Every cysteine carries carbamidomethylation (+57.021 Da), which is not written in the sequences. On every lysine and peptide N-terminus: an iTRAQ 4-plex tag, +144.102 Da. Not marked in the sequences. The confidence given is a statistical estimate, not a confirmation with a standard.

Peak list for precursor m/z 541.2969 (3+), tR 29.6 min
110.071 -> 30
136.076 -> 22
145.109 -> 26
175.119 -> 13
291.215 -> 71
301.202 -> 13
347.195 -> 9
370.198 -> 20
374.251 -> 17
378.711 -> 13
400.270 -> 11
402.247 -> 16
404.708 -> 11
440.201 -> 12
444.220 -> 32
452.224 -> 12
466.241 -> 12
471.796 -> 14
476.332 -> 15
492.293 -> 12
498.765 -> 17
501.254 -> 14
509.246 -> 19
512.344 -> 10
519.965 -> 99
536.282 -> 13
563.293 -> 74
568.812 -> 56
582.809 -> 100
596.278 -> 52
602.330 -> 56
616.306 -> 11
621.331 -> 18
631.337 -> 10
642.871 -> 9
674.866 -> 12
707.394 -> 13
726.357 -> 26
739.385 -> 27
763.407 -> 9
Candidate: ENLDRDIALM(+15.99)K
Match confidence: fairly confident
Mass error: -3.7 ppm
Cleavages seen: 5 of 10
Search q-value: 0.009
Organism: Homo sapiens
Annotated peaks: {"y1+": 291.22, "y10++": 674.87, "b4+": 616.31, "b6++": 444.22, "b8++": 536.28, "y2-CH4SO+": 374.25, "y10-CH4SO++": 642.87, "precursor-CH4SO+++": 519.97, "cleaved tag": 145.11}

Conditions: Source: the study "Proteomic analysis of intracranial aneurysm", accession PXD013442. Sample source (organism): Homo sapiens. Sample conditions: material: brain vessel tissue; groups in itraq mix: control and three intracranial aneurysm subgroups (pooled). Protease for the digest: trypsin. Fragmentation by HCD; spectra measured on LTQ Orbitrap.